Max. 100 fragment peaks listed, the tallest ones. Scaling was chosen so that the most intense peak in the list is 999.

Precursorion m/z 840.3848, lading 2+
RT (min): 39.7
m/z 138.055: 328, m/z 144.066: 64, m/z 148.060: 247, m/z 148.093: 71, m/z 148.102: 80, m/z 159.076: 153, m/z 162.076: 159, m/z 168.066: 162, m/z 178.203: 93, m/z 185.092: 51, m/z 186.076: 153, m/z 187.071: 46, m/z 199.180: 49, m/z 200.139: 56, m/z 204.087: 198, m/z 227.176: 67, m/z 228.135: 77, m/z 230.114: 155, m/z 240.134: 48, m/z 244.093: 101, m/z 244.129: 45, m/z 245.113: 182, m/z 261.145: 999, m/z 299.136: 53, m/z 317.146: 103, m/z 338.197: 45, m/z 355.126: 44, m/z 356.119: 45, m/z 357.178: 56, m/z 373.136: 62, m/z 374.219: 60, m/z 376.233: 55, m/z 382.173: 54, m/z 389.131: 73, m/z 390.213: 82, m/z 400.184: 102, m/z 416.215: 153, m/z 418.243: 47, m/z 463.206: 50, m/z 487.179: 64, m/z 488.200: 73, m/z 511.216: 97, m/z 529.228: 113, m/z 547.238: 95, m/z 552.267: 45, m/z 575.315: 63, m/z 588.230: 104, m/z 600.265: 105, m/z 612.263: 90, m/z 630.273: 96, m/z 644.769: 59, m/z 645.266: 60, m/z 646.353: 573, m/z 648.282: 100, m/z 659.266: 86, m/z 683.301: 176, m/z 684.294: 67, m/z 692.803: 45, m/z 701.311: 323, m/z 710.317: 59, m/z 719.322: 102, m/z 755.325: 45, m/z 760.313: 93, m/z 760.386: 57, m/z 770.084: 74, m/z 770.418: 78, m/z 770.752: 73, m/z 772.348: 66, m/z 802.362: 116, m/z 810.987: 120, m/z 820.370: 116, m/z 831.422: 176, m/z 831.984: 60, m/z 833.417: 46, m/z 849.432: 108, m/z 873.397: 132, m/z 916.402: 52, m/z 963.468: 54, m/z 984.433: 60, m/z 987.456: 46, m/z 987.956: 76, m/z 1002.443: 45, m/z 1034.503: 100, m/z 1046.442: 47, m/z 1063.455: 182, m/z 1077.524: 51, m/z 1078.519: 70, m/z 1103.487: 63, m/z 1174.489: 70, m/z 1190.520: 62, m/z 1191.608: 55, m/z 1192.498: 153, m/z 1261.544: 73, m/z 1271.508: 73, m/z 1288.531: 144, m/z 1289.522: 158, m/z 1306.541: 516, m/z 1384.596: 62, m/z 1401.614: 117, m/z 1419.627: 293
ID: SAASTETATNEENILE
Probability correct: 0.99
Runners-up: none
Chemical formula: C67H110N18O32
Calculated mass: 1678.7534 Da
Precursor error: +1.0 ppm
Explained intensity: 46%
Backbone bonds with an ion: 12 of 15
Protein's organism: Physcomitrium patens
Observed mass: 1678.755 Da
Explained peaks: 261.145 (y_2+) | 1306.541 (b_13+) | 701.311 (b_8-H2O+) | 1419.627 (b_14+) | 148.060 (y_1+) | 1063.455 (b_11+) | 1289.522 (b_13-NH3+) | 230.114 (b_3+) | 159.076 (b_2+) | 1192.498 (b_12+) | 1288.531 (b_13-H2O+) | 1401.614 (b_14-H2O+) | 802.362 (b_9-H2O+) | 820.370 (b_9+) | 529.228 (b_6-H2O+) | 317.146 (b_4+) | 719.322 (b_8+) | 400.184 (b_5-H2O+) | 244.093 (internal NE) | 648.282 (b_7+) | 630.273 (b_7-H2O+) | 547.238 (b_6+) | 228.135 (internal NI) | 1174.489 (b_12-H2O+) | 227.176 (internal IL) | 487.179 (internal NEEN) | 373.136 (internal NEE) | 200.139 (internal NI-CO) | 357.178 (internal ENI) | 299.136 (b_4-H2O+) | 916.402 (b_10-H2O+) | 199.180 (internal IL-CO) | 355.126 (internal NEE-H2O)

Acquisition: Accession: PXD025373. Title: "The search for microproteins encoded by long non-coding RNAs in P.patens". The sample originates from Physcomitrium patens. Sample conditions: material: gametophore; extract: endogenous peptides. The peptides under study were measured in the absence of a protease digestion step. Fragmentation: HCD; instrument: Q Exactive HF.